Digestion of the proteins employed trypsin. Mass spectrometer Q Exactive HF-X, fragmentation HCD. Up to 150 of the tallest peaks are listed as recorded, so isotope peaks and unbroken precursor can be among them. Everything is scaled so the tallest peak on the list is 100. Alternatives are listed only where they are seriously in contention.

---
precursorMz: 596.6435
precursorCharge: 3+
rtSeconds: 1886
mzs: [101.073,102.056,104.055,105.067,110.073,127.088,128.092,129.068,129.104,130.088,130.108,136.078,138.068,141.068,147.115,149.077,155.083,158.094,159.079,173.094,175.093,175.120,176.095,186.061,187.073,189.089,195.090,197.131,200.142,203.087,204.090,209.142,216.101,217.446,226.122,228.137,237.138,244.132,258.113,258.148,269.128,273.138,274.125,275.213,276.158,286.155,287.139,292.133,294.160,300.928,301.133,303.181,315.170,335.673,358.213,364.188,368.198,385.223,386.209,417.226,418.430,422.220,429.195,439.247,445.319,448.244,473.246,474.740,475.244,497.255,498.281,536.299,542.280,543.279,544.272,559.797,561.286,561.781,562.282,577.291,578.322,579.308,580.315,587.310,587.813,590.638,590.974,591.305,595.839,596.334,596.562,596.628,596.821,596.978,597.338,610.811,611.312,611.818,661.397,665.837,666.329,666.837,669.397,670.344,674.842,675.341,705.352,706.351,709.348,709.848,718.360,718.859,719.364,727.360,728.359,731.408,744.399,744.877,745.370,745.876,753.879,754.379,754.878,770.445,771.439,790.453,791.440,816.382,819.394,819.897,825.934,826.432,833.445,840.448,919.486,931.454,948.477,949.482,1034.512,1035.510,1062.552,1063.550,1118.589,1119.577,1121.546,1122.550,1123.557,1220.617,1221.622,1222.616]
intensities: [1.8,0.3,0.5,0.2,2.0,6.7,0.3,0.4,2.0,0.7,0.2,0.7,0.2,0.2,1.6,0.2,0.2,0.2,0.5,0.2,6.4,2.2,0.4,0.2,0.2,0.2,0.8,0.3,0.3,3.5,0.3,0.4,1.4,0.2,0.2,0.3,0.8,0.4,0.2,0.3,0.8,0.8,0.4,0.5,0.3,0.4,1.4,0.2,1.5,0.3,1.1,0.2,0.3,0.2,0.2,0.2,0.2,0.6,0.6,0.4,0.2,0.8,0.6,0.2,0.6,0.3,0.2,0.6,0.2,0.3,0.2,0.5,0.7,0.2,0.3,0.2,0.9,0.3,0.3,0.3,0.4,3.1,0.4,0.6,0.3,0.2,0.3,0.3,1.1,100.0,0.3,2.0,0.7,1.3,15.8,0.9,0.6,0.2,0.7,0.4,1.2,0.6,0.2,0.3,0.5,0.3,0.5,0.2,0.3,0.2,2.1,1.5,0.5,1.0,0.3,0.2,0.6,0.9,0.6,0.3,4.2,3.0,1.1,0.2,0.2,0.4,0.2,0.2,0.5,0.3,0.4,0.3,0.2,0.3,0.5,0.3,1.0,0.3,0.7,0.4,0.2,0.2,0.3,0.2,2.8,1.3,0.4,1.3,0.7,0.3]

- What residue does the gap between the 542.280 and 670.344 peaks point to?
  gap=128.064; residue=glutamine (Q); residue mass=128.059

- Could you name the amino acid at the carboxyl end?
  K (lysine).

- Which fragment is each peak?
  147.115 -> y1 +K, 276.158 -> y2 +E, 448.244 -> y4 +TA, 577.291 -> y5 +E, 705.352 -> y6 +Q, 833.445 -> y7 +K, 417.226 -> y7^2+, 948.477 -> y8 +N[Deamidated], 474.740 -> y8^2+, 1118.589 -> y10 +GL, 559.797 -> y10^2+, 744.399 -> y14^2+, 825.934 -> y15^2+ +Y, 301.133 -> b2 +HY, 429.195 -> b4 +GA, 542.280 -> b5 +L, 670.344 -> b6 +Q, 335.673 -> b6^2+, 727.360 -> b7 +G, 364.188 -> b7^2+, 840.448 -> b8 +L, 129.104 -> y1-H2O, 130.088 -> y1-NH3, 258.148 -> y2-H2O, 931.454 -> y8-NH3, 709.348 -> b7-H2O, 273.138 -> a2, 590.638 -> precursor-H2O^3+, 590.974 -> precursor-NH3^3+, 292.133 -> internal YGA, 368.198 -> internal KQE-H2O, 386.209 -> internal KQE, 101.073 -> Q immonium, 102.056 -> E immonium, 110.073 -> H immonium, 136.078 -> Y immonium, 130.108 -> y1-H2O M+1, 475.244 -> y8^2+ M+1, 543.279 -> b5 M+1, 591.305 -> precursor-NH3^3+ M+1, 706.351 -> y6 M+1, 728.359 -> b7 M+1, 826.432 -> y15^2+ M+1, 949.482 -> y8 M+1

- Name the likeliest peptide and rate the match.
  HYGALQGLN[Deamidated]KQETAEK
Posterior probability: 99%

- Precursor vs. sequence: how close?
  The theoretical m/z is 596.6356, which gives an error of +13.2 ppm.